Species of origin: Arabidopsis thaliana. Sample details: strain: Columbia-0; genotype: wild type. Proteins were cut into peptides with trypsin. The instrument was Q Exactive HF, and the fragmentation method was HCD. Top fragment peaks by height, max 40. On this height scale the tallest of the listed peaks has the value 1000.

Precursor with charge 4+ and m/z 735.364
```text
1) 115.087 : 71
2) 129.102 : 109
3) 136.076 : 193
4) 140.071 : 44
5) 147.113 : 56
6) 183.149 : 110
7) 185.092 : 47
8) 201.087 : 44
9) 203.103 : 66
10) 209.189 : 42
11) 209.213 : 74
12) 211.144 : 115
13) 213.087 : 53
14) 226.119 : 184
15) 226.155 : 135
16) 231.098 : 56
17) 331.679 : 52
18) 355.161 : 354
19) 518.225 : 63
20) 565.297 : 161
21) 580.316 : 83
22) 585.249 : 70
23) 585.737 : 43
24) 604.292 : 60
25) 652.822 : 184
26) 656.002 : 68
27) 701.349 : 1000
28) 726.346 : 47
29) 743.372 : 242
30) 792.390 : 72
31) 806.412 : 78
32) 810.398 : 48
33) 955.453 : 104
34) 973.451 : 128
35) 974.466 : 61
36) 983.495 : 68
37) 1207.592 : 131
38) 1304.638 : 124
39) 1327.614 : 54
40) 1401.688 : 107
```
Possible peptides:
1) ETPKPEQYPQEPLPPPEDSDEIFKK	fairly confident, 90%
Molecular formula: C133H200N30O45; Calculated monoisotopic mass: 2937.4284 Da; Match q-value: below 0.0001; Precursor neutral mass: 2937.427 Da
What each peak is: {"y1-H2O": 129.10, "immonium Y": 136.08, "y1": 147.11, "internal-PL-CO": 183.15, "a2": 203.10, "internal-PL": 211.14, "b2-H2O": 213.09, "internal-PQ": 226.12, "internal-PK": 226.16, "b2": 231.10, "internal-PEQ": 355.16, "internal-PEQY": 518.23, "internal-PQEPL": 565.30, "y10 2+": 604.29, "y11 2+": 652.82, "y17 3+": 656.00, "y12 2+": 701.35, "internal-PKPEQY": 743.37, "b7-H2O": 792.39, "y14 2+": 806.41, "b7": 810.40, "b8-H2O": 955.45, "b8": 973.45, "y17 2+": 983.50, "y10": 1207.59, "y11": 1304.64, "b11": 1327.61, "y12": 1401.69}